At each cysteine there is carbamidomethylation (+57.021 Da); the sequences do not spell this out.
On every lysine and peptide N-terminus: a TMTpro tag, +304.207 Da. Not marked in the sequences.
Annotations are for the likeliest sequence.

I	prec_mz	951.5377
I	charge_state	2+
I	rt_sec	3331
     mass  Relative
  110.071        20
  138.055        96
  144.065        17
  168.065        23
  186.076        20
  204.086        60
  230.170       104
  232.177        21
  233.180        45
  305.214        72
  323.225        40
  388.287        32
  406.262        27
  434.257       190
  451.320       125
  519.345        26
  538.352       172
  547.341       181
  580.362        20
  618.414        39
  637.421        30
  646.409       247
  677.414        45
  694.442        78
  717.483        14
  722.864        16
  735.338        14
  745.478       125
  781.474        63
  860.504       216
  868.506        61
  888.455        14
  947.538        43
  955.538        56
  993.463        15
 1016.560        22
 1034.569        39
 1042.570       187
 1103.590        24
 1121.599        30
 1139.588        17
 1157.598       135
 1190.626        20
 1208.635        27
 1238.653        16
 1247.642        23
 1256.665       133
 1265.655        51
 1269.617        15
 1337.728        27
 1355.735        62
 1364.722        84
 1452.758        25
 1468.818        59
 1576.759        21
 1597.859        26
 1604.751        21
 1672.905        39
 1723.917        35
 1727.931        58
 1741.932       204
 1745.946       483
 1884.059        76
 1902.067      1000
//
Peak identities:
mz,ion
451.320,y1
538.352,y2
637.421,y3
694.442,y4
781.474,y5
868.506,y6
955.538,y7
1042.570,y8
1157.598,y9
1256.665,y10
1355.735,y11
1468.818,y12
434.257,b1
547.341,b2
646.409,b3
745.478,b4
860.504,b5
947.538,b6
1034.569,b7
1121.599,b8
1208.635,b9
1265.655,b10
1364.722,b11
677.414,y4-NH3
1139.588,y9-H2O
1238.653,y10-H2O
1337.728,y11-H2O
1016.560,b7-H2O
1103.590,b8-H2O
1190.626,b9-H2O
1247.642,b10-H2O
406.262,a1
519.345,a2
618.414,a3
717.483,a4
1902.067,p
305.214,tag ion
Proposed peptide: ELVVDSSSSGVSK
Conf.: 99%
Mods: only the fixed ones
Formula: C69[13C]14H142N16[15N]4O29
Error: +0.3 ppm
Matched intensity: 71%
Bonds covered: 12 of 12
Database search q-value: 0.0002
Neutral mass: 1901.061 Da

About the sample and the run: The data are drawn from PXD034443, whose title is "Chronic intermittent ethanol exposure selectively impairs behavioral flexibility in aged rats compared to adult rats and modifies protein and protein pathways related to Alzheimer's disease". The specimen is from Rattus norvegicus. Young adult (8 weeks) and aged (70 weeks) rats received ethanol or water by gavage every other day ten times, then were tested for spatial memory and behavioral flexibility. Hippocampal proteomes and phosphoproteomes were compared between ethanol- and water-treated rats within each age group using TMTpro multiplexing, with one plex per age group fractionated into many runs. Recorded for this sample: material: hippocampus; time: young adult (8 weeks old at start); tmt mix: ethanol gavage and water gavage rats; fraction: 23. The protease here was trypsin. The mass spectrometer used for acquisition was Q Exactive HF.